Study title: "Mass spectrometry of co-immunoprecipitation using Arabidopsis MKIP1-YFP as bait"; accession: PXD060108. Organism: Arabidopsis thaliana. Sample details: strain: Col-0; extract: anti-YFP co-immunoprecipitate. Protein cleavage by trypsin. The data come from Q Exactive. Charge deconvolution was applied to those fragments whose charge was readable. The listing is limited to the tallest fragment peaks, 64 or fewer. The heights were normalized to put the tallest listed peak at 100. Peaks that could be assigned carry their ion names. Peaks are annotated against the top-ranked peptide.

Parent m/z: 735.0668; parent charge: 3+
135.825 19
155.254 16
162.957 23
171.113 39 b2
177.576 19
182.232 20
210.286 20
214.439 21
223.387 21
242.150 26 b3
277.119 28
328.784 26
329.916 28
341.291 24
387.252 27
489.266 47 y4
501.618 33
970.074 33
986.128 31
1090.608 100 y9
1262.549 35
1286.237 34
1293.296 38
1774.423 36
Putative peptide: AVAVVEASADTVFEVLLNIDK [60%] or another sequence or form [40%]
Neutral mass: 2202.179 Da